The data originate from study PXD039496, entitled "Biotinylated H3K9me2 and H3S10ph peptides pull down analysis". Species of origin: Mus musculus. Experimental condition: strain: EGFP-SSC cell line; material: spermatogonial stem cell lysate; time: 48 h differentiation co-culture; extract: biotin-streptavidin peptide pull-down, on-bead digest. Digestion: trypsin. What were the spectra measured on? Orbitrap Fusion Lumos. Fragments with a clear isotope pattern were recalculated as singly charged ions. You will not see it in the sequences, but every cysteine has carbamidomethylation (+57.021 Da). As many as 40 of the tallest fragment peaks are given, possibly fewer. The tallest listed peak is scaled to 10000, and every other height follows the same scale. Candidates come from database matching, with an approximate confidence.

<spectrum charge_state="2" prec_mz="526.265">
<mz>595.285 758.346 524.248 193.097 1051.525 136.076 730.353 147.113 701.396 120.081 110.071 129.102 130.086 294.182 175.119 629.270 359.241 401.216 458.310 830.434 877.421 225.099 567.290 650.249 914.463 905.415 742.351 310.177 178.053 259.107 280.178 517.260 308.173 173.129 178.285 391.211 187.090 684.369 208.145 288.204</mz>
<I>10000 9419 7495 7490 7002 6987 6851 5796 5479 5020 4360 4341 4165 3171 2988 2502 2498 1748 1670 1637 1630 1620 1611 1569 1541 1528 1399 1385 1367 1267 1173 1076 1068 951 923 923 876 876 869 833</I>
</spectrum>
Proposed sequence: HSFQELYK - 99%
Modifications: none
Chemical formula: C49H70N12O14
Calculated monoisotopic mass: 1050.5134 Da
Matched intensity: 40%
Cleavages seen: 5 of 7
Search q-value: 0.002
Residues the ladder does not order: F3-E5
Explained peaks: imm H 110.071; imm F 120.081; y(1)-H2O 129.102; y(1)-NH3 130.086; imm Y 136.076; y(1) 147.113; b(2) 225.099; y(2) 310.177; p-H2O++ 517.260; b(5) 629.270; b(6) 742.351; a(7) 877.421; b(7) 905.415; y(7) 914.463; p 1051.525